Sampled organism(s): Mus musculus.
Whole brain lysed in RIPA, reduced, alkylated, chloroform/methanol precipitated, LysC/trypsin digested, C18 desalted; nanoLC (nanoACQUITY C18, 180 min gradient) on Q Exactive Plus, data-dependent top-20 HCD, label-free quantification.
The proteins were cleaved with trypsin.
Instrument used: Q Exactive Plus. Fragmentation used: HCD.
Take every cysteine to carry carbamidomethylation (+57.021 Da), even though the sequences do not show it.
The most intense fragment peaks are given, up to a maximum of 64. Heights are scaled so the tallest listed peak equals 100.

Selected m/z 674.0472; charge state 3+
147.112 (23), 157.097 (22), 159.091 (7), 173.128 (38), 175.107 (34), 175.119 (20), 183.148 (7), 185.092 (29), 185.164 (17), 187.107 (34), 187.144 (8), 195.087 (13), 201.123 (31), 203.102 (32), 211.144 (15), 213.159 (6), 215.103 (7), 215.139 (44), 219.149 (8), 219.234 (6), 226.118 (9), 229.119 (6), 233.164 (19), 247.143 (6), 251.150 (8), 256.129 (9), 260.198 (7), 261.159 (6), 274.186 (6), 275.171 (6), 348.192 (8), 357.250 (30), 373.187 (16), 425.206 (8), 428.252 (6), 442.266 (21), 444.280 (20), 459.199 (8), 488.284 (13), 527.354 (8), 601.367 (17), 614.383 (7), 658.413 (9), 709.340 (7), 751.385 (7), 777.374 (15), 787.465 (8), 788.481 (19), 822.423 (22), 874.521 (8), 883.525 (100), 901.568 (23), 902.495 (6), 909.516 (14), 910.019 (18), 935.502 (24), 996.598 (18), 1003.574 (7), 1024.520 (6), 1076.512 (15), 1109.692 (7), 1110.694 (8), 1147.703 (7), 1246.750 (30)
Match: TTASNWLHLIPQTLSPLK
Confidence in the match: high, 99%
Not ruled out: nothing close
Mods: none; Formula: C93H150N24O26; Precursor error: +2.2 ppm; Explained intensity: 40%; Backbone bonds with an ion: 10 of 17; Source protein: Cytoplasmic dynein 1 heavy chain 1 (Dync1h1, Q9JHU4); Position in protein: 4380-4397; Measured neutral mass: 2019.120 Da; Termini: one end was not made by the enzyme; Order not shown by the fragments: A3-L7, P11-Q12, T13-L14
Assignments:
m/z 147.11: y1
m/z 159.09: imm. W
m/z 175.11: a2
m/z 185.09: b2-H2O
m/z 203.10: b2
m/z 256.13: b3-H2O
m/z 260.20: y2
m/z 357.25: y3
m/z 442.27: y8++
m/z 444.28: y4
m/z 459.20: int(ASNW)
m/z 658.41: y6
m/z 883.53: y8
m/z 909.52: y16++
m/z 910.02: y16++ isotope
m/z 1024.52: b9
m/z 1109.69: y10
m/z 1110.69: y10 isotope
m/z 1246.75: y11